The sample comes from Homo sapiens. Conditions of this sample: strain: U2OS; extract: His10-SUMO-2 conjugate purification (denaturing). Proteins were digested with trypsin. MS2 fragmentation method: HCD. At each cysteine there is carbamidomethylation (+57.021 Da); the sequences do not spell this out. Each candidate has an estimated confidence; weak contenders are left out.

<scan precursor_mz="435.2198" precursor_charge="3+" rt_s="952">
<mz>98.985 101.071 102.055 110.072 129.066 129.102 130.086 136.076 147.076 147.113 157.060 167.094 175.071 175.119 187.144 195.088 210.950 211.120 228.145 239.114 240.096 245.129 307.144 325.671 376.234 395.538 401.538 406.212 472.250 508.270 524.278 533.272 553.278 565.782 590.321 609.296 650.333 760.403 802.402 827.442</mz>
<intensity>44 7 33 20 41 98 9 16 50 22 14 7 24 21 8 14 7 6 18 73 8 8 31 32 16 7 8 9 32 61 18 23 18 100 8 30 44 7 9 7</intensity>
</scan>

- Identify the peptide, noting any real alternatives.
  1. THTGEKPFVCK (secure)

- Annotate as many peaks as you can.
  * 147.113 = y1
* 307.144 = y2
* 406.212 = y3
* 553.278 = y4
* 650.333 = y5
* 325.671 = y5^2
* 533.272 = y9^2
* 401.538 = y10^3
* 239.114 = b2
* 129.102 = y1-H2O
* 130.086 = y1-NH3
* 211.120 = a2
* 102.055 = imm. E
* 110.072 = imm. H